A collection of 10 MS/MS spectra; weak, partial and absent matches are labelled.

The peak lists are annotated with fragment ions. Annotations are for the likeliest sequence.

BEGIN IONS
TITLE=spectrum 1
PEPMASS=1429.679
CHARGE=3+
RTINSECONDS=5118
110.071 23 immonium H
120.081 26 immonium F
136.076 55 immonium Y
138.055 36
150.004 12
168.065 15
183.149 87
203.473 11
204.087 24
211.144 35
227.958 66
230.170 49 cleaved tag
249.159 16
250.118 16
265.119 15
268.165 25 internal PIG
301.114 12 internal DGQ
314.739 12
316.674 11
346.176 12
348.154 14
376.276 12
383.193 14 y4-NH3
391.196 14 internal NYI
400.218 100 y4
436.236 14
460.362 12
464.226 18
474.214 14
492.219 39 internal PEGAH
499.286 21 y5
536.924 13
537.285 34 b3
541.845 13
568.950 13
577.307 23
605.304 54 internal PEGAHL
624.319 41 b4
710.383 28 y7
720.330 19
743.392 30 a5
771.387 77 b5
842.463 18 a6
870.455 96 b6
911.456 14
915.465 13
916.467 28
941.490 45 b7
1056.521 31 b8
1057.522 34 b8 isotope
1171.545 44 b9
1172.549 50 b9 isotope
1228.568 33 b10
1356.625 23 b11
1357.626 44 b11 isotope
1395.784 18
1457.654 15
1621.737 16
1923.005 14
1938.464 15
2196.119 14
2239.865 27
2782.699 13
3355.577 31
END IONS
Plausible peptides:
- (tmt)-GSYSFVADDGQTYTVNYIADENGFQPEGAHLPNVPIGN at M+1, probability 80%
- (tmt)-GSYSFVADDGQTYTVNYIADEN(deam)GFQPEGAHLPNVPIGN, probability 10%
Deamidation and a 13C precursor both add about 1 Da.
Taxon: Drosophila melanogaster

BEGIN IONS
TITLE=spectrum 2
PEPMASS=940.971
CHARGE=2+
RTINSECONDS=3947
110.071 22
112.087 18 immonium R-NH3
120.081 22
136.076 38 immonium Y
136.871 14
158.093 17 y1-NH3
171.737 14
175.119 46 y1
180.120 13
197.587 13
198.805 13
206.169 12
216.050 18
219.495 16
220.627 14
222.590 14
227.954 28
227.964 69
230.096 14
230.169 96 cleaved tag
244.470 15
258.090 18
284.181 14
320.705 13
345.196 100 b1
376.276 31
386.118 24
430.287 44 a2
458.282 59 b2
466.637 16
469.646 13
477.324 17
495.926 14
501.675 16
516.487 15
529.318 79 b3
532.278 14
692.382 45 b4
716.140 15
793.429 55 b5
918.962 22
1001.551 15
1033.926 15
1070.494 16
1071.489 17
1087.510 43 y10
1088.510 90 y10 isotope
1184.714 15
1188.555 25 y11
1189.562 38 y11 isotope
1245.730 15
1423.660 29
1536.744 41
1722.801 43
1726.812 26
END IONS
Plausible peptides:
- (tmt)-DLAYTPC(cam)VAQGWGGR at M+1, probability 90%
Modified residues: a TMT 6/10/11-plex tag on the N-terminus and carbamidomethylation on C7; Elemental formula: C80[13C]4H127N22[15N]O24S; Matched intensity: 50%; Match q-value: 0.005

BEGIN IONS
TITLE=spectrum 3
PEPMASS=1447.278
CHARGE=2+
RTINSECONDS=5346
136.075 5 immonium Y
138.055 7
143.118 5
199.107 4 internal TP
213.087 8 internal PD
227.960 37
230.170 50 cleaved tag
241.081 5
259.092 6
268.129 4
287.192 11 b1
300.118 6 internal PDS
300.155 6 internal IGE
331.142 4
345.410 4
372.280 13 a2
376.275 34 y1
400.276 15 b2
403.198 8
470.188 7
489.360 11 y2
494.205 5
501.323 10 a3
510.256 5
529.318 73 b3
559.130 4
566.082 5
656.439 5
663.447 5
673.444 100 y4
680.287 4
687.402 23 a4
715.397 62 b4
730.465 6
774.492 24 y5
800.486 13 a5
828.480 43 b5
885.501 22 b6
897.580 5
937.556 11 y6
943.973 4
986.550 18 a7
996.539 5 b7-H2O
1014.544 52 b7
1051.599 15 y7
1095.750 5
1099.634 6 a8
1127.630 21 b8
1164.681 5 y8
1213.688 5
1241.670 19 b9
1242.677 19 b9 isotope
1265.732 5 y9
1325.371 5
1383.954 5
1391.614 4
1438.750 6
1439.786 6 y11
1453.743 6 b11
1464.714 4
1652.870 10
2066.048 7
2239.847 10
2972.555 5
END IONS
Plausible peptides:
- (tmt)-GLEWIGEINPDSSTINYTPSLK(tmt) at M+1, probability 90%
Modified residues: a TMT 6/10/11-plex tag on the N-terminus and a TMT 6/10/11-plex tag on K22; Elemental formula: C125[13C]8H208N28[15N]2O41; Matched intensity: 78%

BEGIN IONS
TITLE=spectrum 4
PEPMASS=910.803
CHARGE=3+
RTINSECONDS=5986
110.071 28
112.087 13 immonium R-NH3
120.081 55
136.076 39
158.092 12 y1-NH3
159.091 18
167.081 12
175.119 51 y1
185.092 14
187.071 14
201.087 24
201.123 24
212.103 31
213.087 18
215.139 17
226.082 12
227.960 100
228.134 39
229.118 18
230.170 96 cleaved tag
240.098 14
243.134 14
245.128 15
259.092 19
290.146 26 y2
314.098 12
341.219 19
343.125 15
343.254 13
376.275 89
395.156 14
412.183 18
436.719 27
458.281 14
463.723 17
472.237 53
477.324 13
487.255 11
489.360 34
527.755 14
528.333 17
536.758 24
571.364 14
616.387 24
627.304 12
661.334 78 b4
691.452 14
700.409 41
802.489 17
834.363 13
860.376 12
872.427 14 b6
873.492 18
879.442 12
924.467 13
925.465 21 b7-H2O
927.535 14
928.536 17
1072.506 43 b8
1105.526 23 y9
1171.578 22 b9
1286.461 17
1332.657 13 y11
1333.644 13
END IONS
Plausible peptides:
- (tmt)-TSENPNAEVLLNLMNNTLIEDR at M+1, probability 85%
- (tmt)-TSENPNAEVLLN(deam)LMNNTLIEDR, probability 5%
Deamidation and a 13C precursor both add about 1 Da.
Modified residues: a TMT 6/10/11-plex tag on the N-terminus; Elemental formula: C112[13C]4H194N31[15N]O41S; Matched intensity: 26%; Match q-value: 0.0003; Taxon: Drosophila melanogaster

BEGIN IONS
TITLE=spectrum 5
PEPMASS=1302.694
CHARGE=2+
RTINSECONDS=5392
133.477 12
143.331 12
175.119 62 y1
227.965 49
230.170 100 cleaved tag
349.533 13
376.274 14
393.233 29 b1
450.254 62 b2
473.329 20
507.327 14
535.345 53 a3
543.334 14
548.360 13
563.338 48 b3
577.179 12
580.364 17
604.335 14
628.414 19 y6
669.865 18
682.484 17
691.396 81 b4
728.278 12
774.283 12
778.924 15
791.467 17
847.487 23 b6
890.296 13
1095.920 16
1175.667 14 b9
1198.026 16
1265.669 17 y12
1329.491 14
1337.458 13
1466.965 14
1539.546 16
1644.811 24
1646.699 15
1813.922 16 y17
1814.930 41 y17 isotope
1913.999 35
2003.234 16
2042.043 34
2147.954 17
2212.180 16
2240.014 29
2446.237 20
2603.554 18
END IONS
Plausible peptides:
- (tmt)-YGIQVGLTNYAAAYC(cam)TGLLVAR at M+1, probability 85%
Modified residues: a TMT 6/10/11-plex tag on the N-terminus and carbamidomethylation on C15; Elemental formula: C115[13C]4H188N29[15N]O33S; Matched intensity: 48%

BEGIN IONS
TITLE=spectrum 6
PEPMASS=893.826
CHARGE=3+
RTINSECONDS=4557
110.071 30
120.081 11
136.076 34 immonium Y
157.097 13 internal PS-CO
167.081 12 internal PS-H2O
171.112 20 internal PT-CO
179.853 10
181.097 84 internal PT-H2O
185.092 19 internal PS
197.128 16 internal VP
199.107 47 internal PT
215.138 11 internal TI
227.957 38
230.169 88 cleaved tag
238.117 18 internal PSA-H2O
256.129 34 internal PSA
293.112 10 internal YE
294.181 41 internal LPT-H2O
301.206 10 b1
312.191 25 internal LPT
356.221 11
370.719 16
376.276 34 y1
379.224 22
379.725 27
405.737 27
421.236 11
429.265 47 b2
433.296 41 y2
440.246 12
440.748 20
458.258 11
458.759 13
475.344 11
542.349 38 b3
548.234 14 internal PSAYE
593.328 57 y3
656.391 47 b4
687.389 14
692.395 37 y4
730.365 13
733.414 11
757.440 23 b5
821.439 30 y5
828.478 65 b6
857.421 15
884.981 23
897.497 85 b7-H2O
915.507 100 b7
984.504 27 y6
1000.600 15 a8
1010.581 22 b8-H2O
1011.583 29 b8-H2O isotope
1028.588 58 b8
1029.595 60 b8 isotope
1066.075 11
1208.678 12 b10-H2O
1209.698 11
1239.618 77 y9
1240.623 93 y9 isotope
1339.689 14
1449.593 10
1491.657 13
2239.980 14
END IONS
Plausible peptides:
- (tmt)-AQINTASLPTIVPSAYEVC(cam)GK(tmt) at M+2, probability 99%
Modified residues: a TMT 6/10/11-plex tag on the N-terminus, carbamidomethylation on C19 and a TMT 6/10/11-plex tag on K21; Elemental formula: C113[13C]8H199N27[15N]2O36S; Matched intensity: 78%; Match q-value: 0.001

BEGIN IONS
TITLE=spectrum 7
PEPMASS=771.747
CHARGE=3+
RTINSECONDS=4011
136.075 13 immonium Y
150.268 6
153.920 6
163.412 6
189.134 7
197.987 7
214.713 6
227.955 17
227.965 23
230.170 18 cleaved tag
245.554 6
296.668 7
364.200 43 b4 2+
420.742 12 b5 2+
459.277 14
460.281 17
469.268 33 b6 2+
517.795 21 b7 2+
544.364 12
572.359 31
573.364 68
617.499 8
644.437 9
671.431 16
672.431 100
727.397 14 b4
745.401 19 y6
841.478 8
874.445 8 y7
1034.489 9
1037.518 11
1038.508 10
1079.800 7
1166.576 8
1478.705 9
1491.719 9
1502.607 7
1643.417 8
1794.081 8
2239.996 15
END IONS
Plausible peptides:
- (tmt)-ERPDLPPIQYEPVLC(cam)TR at M+1, probability 90%
Modified residues: a TMT 6/10/11-plex tag on the N-terminus and carbamidomethylation on C15; Elemental formula: C100[13C]4H167N26[15N]O30S; Matched intensity: 28%; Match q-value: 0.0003; Taxon: Drosophila melanogaster

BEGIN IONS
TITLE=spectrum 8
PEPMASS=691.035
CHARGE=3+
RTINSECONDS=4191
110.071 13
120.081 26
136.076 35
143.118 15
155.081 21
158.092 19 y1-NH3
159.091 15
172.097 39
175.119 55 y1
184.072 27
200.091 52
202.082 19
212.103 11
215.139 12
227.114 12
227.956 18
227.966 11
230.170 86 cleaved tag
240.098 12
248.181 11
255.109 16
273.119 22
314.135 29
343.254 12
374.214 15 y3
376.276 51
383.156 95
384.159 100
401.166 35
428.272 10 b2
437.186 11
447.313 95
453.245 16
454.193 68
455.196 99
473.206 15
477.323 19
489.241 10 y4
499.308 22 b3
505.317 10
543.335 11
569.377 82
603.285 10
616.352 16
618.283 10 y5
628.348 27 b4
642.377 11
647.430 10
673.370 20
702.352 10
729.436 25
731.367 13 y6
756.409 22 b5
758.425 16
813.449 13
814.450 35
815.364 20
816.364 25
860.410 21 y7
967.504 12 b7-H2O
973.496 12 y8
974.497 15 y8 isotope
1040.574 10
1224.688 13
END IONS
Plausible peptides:
- (tmt)-PTAEQQTLIELEDQAR, probability 90%
Modified residues: a TMT 6/10/11-plex tag on the N-terminus; Elemental formula: C85[13C]4H148N23[15N]O32; Matched intensity: 20%; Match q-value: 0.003; Taxon: Drosophila melanogaster

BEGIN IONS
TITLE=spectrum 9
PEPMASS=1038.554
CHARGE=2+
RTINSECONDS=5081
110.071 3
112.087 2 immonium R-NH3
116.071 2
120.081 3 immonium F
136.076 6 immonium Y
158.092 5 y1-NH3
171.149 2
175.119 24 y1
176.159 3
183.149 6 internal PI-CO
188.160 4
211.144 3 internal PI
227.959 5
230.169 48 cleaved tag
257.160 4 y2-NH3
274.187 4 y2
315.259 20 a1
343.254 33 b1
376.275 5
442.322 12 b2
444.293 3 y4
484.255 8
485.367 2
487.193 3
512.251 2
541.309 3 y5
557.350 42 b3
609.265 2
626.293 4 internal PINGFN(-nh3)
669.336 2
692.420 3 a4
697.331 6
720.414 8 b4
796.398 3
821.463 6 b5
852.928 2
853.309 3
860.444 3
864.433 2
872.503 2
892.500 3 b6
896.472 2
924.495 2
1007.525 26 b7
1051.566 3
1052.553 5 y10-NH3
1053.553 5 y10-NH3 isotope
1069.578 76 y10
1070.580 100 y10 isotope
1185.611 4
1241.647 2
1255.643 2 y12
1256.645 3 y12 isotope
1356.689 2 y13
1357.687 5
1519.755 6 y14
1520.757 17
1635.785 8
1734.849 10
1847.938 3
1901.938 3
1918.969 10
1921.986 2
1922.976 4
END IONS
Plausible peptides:
- (tmt)-IVDYTADPINGFN(-nh3)AVVR, probability 45%
- (tmt)-IVDYTADPIN(-nh3)GFNAVVR, probability 25%
Same sequence; the site is what is uncertain.

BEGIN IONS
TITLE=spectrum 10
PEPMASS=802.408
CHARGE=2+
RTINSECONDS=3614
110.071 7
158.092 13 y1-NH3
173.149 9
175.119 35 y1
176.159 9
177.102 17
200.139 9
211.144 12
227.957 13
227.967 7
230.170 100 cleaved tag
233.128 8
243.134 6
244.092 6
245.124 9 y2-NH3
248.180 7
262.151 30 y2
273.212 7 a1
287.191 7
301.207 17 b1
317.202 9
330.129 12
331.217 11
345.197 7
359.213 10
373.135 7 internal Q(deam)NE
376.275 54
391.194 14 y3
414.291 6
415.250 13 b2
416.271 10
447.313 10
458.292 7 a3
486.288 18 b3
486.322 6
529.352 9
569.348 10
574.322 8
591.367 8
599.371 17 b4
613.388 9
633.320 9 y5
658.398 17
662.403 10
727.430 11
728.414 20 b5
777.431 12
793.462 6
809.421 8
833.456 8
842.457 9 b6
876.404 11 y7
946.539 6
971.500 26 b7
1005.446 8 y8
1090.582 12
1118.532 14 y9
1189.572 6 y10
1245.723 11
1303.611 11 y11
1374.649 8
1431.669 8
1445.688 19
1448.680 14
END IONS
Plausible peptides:
- (tmt)-ANALQ(deam)NELEESR, probability 95%
Modified residues: a TMT 6/10/11-plex tag on the N-terminus and deamidation on Q5; Elemental formula: C63[13C]4H111N18[15N]O26; Matched intensity: 47%; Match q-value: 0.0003

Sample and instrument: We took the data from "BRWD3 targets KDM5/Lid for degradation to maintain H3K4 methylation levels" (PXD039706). In terms of species, the sample is from Drosophila melanogaster. Experimental condition: material: embryos; time: 18-24 h after egg laying; extract: anti-HA immunoprecipitation; mixed conditions: BRWD3-HA IP and Oregon-R control IP, 3 replicates each. Proteins were proteolysed with trypsin. MS/MS on Orbitrap Fusion, fragmentation by HCD.